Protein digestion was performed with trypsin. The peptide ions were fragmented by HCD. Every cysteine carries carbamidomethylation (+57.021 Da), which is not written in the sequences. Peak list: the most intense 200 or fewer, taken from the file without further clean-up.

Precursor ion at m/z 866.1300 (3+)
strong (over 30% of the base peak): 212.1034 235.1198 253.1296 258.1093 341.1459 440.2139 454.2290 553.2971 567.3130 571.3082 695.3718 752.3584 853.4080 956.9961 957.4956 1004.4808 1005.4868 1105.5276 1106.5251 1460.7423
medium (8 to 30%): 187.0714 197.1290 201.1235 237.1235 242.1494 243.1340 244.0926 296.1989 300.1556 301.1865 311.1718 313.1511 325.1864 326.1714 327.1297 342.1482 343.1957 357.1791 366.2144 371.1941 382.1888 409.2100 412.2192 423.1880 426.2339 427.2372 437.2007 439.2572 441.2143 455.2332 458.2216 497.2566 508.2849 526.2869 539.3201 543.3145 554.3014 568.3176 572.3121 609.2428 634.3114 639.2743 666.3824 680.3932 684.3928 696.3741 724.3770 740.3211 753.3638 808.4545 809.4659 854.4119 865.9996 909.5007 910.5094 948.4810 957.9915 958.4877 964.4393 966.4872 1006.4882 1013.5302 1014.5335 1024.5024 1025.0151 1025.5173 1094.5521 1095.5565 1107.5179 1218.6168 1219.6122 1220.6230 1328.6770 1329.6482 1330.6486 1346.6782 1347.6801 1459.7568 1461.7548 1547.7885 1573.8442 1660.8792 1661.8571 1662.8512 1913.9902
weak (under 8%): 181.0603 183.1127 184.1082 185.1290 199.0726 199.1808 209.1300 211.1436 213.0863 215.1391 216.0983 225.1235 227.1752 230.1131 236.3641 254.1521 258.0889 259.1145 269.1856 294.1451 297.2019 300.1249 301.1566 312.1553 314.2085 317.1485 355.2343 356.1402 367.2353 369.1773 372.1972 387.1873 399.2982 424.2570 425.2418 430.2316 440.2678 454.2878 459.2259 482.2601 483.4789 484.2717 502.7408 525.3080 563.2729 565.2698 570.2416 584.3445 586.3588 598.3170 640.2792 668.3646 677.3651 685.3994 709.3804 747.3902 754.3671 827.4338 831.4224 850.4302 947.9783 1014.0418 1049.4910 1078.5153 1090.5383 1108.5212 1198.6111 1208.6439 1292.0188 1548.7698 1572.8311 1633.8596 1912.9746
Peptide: AGELSLIPNEILQLTPCLHMLPH
Confidence: near certain
Mods: only the fixed ones
Formula: C116H190N30O33S2
Theoretical neutral mass: 2595.3553 Da
Mass error: +5.0 ppm
Bond coverage: 16 of 22
Observed mass: 2595.368 Da
Specificity: one end was not made by the enzyme
Order not shown by the fragments: A1-E3, P8-E10, P16-C17, P22-H23
Assigned peaks: 253.1296 -> y2 +PH | 366.2144 -> y3 +L | 497.2566 -> y4 +M | 634.3114 -> y5 +H | 747.3902 -> y6 +L | 1004.4808 -> y8 +PC | 502.7408 -> y8^2+ | 1105.5276 -> y9 +T | 1218.6168 -> y10 +L | 1346.6782 -> y11 +Q | 1459.7568 -> y12 +L | 1572.8311 -> y13 +I | 1912.9746 -> y16 +PNE | 956.9961 -> y16^2+ | 1013.5302 -> y17^2+ +I | 258.1093 -> b3 +AGE | 371.1941 -> b4 +L | 458.2216 -> b5 +S | 571.3082 -> b6 +L | 684.3928 -> b7 +I | 235.1198 -> y2-H2O | 1328.6770 -> y11-H2O | 1329.6482 -> y11-NH3 | 947.9783 -> y16-H2O^2+ | 948.4810 -> y16-NH3^2+ | 440.2139 -> b5-H2O | 553.2971 -> b6-H2O | 666.3824 -> b7-H2O | 230.1131 -> a3 | 343.1957 -> a4 | 430.2316 -> a5 | 543.3145 -> a6 | 296.1989 -> int LSL-H2O | 300.1556 -> int GEL | 314.2085 -> int LSL | 325.1864 -> int IPN | 341.1459 -> int PNE | 355.2343 -> int ILQ | 357.1791 -> int NEI | 382.1888 -> int LHM | 387.1873 -> int GELS | 454.2290 -> int IPNE | 567.3130 -> int PNEIL | 639.2743 -> int PCLHM | 695.3718 -> int PNEILQ | 752.3584 -> int PCLHML | 259.1145 -> b3 isotope | 297.2019 -> int LSL-H2O isotope | 301.1566 -> int GEL isotope | 342.1482 -> int PNE isotope | 372.1972 -> b4 isotope | 441.2143 -> b5-H2O isotope | 455.2332 -> int IPNE isotope | 459.2259 -> b5 isotope | 554.3014 -> b6-H2O isotope | 568.3176 -> int PNEIL isotope | 572.3121 -> b6 isotope | 640.2792 -> int PCLHM isotope | 685.3994 -> b7 isotope | 696.3741 -> int PNEILQ isotope | 753.3638 -> int PCLHML isotope | 754.3671 -> int PCLHML 2nd isotope | 957.4956 -> y16^2+ isotope | 957.9915 -> y16^2+ 2nd isotope | 958.4877 -> y16^2+ 3rd isotope | 1005.4868 -> y8 isotope | 1006.4882 -> y8 2nd isotope | 1106.5251 -> y9 isotope | 1219.6122 -> y10 isotope | 1220.6230 -> y10 2nd isotope | 1330.6486 -> y11-NH3 isotope | 1347.6801 -> y11 isotope | 1573.8442 -> y13 isotope | 1913.9902 -> y16 isotope